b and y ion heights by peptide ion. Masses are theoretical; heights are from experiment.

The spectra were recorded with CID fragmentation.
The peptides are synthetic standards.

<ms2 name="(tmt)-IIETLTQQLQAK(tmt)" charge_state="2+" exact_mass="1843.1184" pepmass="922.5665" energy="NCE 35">
<mz>343.254 376.276 447.313 456.338 523.314 575.371 585.381 686.429 688.456 694.901 751.443 799.513 816.514 900.560 944.573 1028.619 1045.620 1156.677 1158.704 1259.752 1269.762 1388.795 1397.820 1468.857 1501.879</mz>
<i>42 45 49 37 1 61 69 56 50 1 2 84 50 72 32 33 100 47 41 67 47 54 38 38 67</i>
<ion>"b1" "y1" "y2" "b2" "y7²⁺" "y3" "b3" "b4" "y4" "y10²⁺" "y11²⁺" "b5" "y5" "b6" "y6" "b7" "y7" "b8" "y8" "y9" "b9" "y10" "b10" "b11" "y11"</ion>
</ms2>

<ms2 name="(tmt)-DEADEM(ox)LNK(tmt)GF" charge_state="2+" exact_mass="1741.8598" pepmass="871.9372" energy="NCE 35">
<mz>345.197 474.240 545.277 580.366 635.321 660.304 694.409 699.842 760.887 789.346 807.493 936.382 954.528 1049.466 1083.571 1163.509 1198.598 1269.635 1398.677 1520.767</mz>
<i>21 20 10 12 3 100 17 3 49 58 27 7 10 8 40 7 8 10 11 4</i>
<ion>"b1" "b2" "b3" "y3" "y9²⁺" "b4" "y4" "y10²⁺" "b9²⁺" "b5" "y5" "b6" "y6" "b7" "y7" "b8" "y8" "y9" "y10" "b9"</ion>
</ms2>

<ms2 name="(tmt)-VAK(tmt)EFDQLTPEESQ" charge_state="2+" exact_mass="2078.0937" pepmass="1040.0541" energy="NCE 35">
<mz>329.239 363.151 400.276 589.246 638.869 690.294 695.411 745.935 757.534 794.461 803.378 858.982 886.576 923.504 931.437 967.020 1148.672 1193.532 1276.730 1389.814 1490.862 1679.833 1716.957 1750.870 1846.000</mz>
<i>2 1 2 69 33 18 43 62 8 5 2 29 15 49 11 27 98 1 22 47 100 1 1 4 1</i>
<ion>"b1" "y3" "b2" "y5" "b7²⁺" "y6" "b8²⁺" "b9²⁺" "b3" "b10²⁺" "y7" "b11²⁺" "b4" "b12²⁺" "y8" "b13²⁺" "b6" "y10" "b7" "b8" "b9" "y12" "b11" "y13" "b12"</ion>
</ms2>

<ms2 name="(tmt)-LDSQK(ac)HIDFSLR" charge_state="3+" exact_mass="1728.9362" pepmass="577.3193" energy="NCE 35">
<mz>175.119 188.121 288.203 343.254 375.235 422.242 444.240 458.281 490.772 522.303 529.293 545.313 547.314 604.827 637.330 673.372 678.361 694.352 721.878 750.414 778.420 843.477 887.473 980.536 1057.579</mz>
<i>2 1 2 2 5 12 30 32 77 37 14 14 30 35 100 15 5 3 9 61 6 38 23 2 1</i>
<ion>"y1" "y3²⁺" "y2" "b1" "y3" "b5²⁺" "y7²⁺" "b2" "b6²⁺" "y4" "y8²⁺" "b3" "b7²⁺" "b8²⁺" "y5" "b4" "b9²⁺" "y11²⁺" "b10²⁺" "y6" "b11²⁺" "b5" "y7" "b6" "y8"</ion>
</ms2>

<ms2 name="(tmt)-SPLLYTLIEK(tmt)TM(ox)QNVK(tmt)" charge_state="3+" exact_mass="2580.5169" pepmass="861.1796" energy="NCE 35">
<mz>317.202 376.276 661.897 782.960 803.486 809.005 1103.631 1133.168</mz>
<i>25 50 25 25 25 100 50 100</i>
<ion>"b1" "y1" "y7²⁺" "y9²⁺" "b5" "b10²⁺" "b15²⁺" "y15²⁺"</ion>
</ms2>

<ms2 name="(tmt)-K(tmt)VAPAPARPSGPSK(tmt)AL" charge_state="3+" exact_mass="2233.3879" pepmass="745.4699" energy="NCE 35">
<mz>280.702 294.218 343.752 372.744 379.270 401.255 427.797 444.771 463.315 493.298 511.842 547.360 560.397 571.348 587.428 606.867 625.411 647.429 655.393 673.937 686.497 690.912 717.453 739.438 757.534 774.957 801.503 824.491 838.006 854.586 888.535 925.624 985.588 1016.635 1022.676 1093.713 1141.689 1249.814 1309.779 1477.869 1490.921 1548.906 1647.974</mz>
<i>5 3 8 1 18 1 9 3 29 9 3 12 8 5 54 3 100 12 28 13 42 14 14 8 33 47 17 79 4 9 11 37 97 4 3 7 1 5 4 11 3 3 4</i>
<ion>"y3²⁺" "b1²⁺" "b2²⁺" "y5²⁺" "b3²⁺" "y6²⁺" "b4²⁺" "y7²⁺" "b5²⁺" "y8²⁺" "b6²⁺" "b7²⁺" "y3" "y9²⁺" "b1" "y10²⁺" "b8²⁺" "y4" "y11²⁺" "b9²⁺" "b2" "y12²⁺" "b10²⁺" "y13²⁺" "b3" "y14²⁺" "y6" "y15²⁺" "b13²⁺" "b4" "y7" "b5" "y8" "b14²⁺" "b6" "b7" "y9" "b8" "y11" "y13" "b11" "y14" "y15"</ion>
</ms2>

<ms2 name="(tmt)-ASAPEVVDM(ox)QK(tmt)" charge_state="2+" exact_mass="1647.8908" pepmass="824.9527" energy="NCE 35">
<mz>301.207 376.276 388.239 459.276 504.334 556.329 595.818 631.337 651.370 674.853 685.372 766.397 784.440 865.465 883.509 964.534 998.536 1093.576 1145.571 1190.629 1261.666 1273.630 1348.698</mz>
<i>12 25 26 51 5 2 3 2 66 1 23 13 58 13 23 11 100 2 3 55 10 8 15</i>
<ion>"b1" "y1" "b2" "b3" "y2" "b4" "y8²⁺" "y9²⁺" "y3" "y10²⁺" "b5" "y4" "b6" "y5" "b7" "y6" "b8" "y7" "b9" "y8" "y9" "b10" "y10"</ion>
</ms2>

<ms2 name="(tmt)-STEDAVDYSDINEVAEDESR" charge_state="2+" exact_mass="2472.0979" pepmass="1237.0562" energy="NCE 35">
<mz>391.194 418.250 506.221 547.292 635.263 662.319 706.300 733.357 805.369 821.347 832.425 934.411 947.452 1048.454 1078.959 1110.515 1161.538 1197.547 1276.565 1312.574 1363.597 1425.658 1526.661 1539.701 1641.688 1668.744 1740.756 1767.812 1811.793 1838.849 1926.820 1967.892</mz>
<i>13 3 9 13 5 93 15 25 18 2 22 5 100 12 5 13 49 12 6 34 11 7 50 3 12 7 5 5 20 2 3 3</i>
<ion>"y3" "b2" "y4" "b3" "y5" "b4" "y6" "b5" "y7" "y14²⁺" "b6" "y8" "b7" "y9" "y19²⁺" "b8" "y10" "b9" "y11" "b10" "y12" "b11" "y13" "b12" "y14" "b13" "y15" "b14" "y16" "b15" "y17" "b16"</ion>
</ms2>

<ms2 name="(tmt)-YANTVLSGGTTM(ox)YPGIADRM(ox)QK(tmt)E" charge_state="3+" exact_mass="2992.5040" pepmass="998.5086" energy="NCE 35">
<mz>468.760 679.361 695.372 778.430 891.514 1108.548</mz>
<i>100 50 50 100 100 50</i>
<ion>"y5²⁺" "b4" "y10²⁺" "b5" "b6" "y18²⁺"</ion>
</ms2>

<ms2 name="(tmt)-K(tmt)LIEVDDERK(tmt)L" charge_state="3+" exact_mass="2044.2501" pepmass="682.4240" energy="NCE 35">
<mz>294.218 323.234 350.760 387.755 407.302 445.269 471.823 489.360 502.782 521.357 552.317 578.871 587.428 616.838 636.384 645.461 700.512 700.906 729.922 774.503 778.956 813.596 889.530 942.639 1004.557 1041.707 1156.734 1271.761 1400.804</mz>
<i>5 22 2 100 2 52 15 18 10 5 52 20 18 90 20 40 8 5 2 8 10 8 8 22 10 2 18 27 2</i>
<ion>"b1²⁺" "y3²⁺" "b2²⁺" "y4²⁺" "b3²⁺" "y5²⁺" "b4²⁺" "y2" "y6²⁺" "b5²⁺" "y7²⁺" "b6²⁺" "b1" "y8²⁺" "b7²⁺" "y3" "b2" "b8²⁺" "y10²⁺" "y4" "b9²⁺" "b3" "y5" "b4" "y6" "b5" "b6" "b7" "b8"</ion>
</ms2>

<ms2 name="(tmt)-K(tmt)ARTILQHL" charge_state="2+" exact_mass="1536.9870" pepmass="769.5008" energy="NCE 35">
<mz>269.161 510.303 514.853 571.395 587.428 623.388 635.424 658.465 703.953 724.435 814.566 880.536 915.614 951.573 1028.698 1141.782 1269.841</mz>
<i>6 3 4 5 7 2 27 2 100 3 2 3 1 7 4 9 20</i>
<ion>"y2" "y4" "b5²⁺" "b6²⁺" "b1" "y5" "b7²⁺" "b2" "b8²⁺" "y6" "b3" "y7" "b4" "y8" "b5" "b6" "b7"</ion>
</ms2>